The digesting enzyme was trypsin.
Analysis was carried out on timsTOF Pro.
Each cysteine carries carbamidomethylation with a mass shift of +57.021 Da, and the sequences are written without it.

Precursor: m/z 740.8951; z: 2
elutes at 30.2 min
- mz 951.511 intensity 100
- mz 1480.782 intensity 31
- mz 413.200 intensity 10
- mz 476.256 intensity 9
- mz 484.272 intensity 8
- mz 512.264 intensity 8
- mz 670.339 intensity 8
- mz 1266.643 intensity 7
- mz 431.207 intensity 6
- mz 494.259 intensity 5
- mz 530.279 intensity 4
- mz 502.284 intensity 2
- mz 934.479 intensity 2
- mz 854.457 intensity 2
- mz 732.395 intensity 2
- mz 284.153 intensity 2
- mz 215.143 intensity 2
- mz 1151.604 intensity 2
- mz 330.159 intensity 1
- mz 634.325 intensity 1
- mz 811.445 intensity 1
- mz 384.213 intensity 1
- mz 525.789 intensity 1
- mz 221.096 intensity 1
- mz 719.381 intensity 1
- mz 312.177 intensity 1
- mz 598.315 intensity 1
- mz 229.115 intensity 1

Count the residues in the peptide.
Its length is 13 residues.

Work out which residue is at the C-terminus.
The residue is arginine (R).

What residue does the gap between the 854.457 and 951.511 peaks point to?
Gap: 97.054 | Match: proline (P) | Residue mass: 97.053

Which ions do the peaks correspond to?
y2+ 312.18, y4+ 484.27, y5+ 670.34, y7+ 854.46, y8+ 951.51, y8++ 476.26, y9++ 525.79, y11+ 1266.64, b2+ 215.14, b3+ 330.16, b4+ 431.21, b5+ 530.28, b8+ 811.45, y8-NH3+ 934.48, b4-H2O+ 413.20, b5-H2O+ 512.26, b11-H2O+ 1151.60, a5+ 502.28, precursor-NH3++ 732.40, precursor+ 1480.78, int(LD) 229.12

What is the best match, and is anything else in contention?
1) TLDTVPLAWATHR, probability 0.99

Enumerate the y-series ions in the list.
y2, y4, y5, y7, y8, y9 and y11.

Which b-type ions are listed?
b2, b3, b4, b5 and b8.

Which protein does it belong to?
Phenylacetyl-CoA ligase-like protein (PDIGIT_LOCUS2906, A0A9W4U7L1), residues 93 to 105.

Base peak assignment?
Identity of m/z 951.511: y8+ - the last 8 residues (PLAWATHR), charge 1+.